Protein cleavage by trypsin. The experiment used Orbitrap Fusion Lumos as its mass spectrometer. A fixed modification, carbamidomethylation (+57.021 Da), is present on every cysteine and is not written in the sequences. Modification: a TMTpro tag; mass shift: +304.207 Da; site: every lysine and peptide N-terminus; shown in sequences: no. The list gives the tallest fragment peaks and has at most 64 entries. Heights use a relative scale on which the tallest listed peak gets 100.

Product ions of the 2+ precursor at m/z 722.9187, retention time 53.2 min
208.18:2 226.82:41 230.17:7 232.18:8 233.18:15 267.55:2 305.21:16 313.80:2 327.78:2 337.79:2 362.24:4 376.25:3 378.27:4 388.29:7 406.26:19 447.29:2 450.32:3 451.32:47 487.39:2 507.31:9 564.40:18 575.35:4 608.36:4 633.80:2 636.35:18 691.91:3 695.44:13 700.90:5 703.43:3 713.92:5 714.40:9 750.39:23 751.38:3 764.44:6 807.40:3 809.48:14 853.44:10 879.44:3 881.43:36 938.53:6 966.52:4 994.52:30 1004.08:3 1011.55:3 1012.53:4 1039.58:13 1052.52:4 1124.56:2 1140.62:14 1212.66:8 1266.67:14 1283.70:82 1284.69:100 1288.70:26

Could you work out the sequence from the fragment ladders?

Precursor neutral mass is 1443.823 Da (m/z 722.9187, charge state 2+).

With water plus a proton (19.018) as the starting point, the y ladder from the C-terminus reads:
y1 451.32: +432.30 = K(+304.21)
y2 564.40: +113.08 = L/I
y3 695.44: +131.04 = M
y4 809.48: +114.04 = N
y5 938.53: +129.05 = E
y6 1039.58: +101.05 = T
Spacing between the final y ion and MH+: 405.25 = T with the terminal +304.21

We read the b series from the N-terminus, starting from a proton (1.007):
b1 406.26: +405.25 = T with the terminal +304.21
b2 507.31: +101.05 = T
b3 636.35: +129.04 = E
b4 750.39: +114.04 = N
b5 881.43: +131.04 = M
b6 994.52: +113.09 = L/I
Last b -> MH+ - H2O (whole peptide): 432.30 = K(+304.21)

We match the spectrum to TTENMLK, calculated mass 1443.825 Da. Note that the steps do not separate L from I.

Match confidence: very strong
Fragment matches:
  305.21 intact tag
  378.27 a1
  406.26 b1
  451.32 y1
  507.31 b2
  564.40 y2
  608.36 a3
  636.35 b3
  695.44 y3
  713.92 prec-H2O^2+
  714.40 prec-NH3^2+
  750.39 b4
  809.48 y4
  853.44 a5
  881.43 b5
  938.53 y5
  966.52 a6
  994.52 b6
  1039.58 y6